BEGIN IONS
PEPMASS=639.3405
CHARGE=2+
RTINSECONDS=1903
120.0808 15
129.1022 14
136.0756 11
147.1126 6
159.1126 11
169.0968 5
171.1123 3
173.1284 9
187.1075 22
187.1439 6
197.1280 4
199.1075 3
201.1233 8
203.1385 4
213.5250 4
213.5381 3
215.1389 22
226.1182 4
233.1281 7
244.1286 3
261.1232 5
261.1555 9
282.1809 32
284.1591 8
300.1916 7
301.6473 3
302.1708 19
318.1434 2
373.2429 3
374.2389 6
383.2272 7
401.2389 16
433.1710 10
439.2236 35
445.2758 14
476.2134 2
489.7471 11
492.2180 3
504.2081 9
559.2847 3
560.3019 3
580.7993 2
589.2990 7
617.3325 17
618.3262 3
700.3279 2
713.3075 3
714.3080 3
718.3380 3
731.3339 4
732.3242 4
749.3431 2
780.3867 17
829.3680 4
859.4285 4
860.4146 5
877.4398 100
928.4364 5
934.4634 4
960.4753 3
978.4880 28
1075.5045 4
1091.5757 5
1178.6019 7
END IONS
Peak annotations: y1-H2O = 129.1022; imm. Y = 136.0756; y1 = 147.1126; a2 = 159.1126; b2-H2O = 169.0968; TP-CO internal = 171.1123; SI-CO internal = 173.1284; b2 = 187.1075; IT-CO internal = 187.1439; IT-H2O internal = 197.1280; TP internal = 199.1075; SI internal = 201.1233; IT internal = 215.1389; PY-CO internal = 233.1281; y2-NH3 = 244.1286; PY internal = 261.1232; y2 = 261.1555; b3-H2O = 282.1809; SIT-H2O internal = 284.1591; b3 = 300.1916; SIT internal = 302.1708; PYG internal = 318.1434; a4 = 373.2429; y3 = 374.2389; b4-H2O = 383.2272; b4 = 401.2389; PYGD internal = 433.1710; y8++ = 439.2236; y4 = 445.2758; y9++ = 489.7471; PYGDA internal = 504.2081; y5 = 560.3019; y11-H2O++ = 580.7993; y7 = 780.3867; y8-H2O = 859.4285; y8-NH3 = 860.4146; y8 = 877.4398; y9-H2O = 960.4753; y9 = 978.4880; y10 = 1091.5757; y11 = 1178.6019
Best candidate: VSITPYGDALNK
ID confidence: confident, 99%
Could also be: none
Molecular formula: C57H92N14O19
Mass error: +0.1 ppm
Matched intensity: 82%
Bond coverage: 10 of 11
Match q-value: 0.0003
Observed mass: 1276.666 Da

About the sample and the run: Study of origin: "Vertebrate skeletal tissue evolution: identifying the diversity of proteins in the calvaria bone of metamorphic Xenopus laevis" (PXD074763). Material from Xenopus laevis was analysed. Stage NF60 calvaria cleaned with collagenase/trypsin and dried, chondroitinase-treated, then extracted sequentially with 4 M guanidine (E1) and 0.5 M EDTA (E2). SP3 cleanup and trypsin digestion, reversed-phase nanoLC on UltiMate 3000 with Q Exactive HF-X, HCD. Cleaved with trypsin. Setup: Q Exactive HF-X, HCD.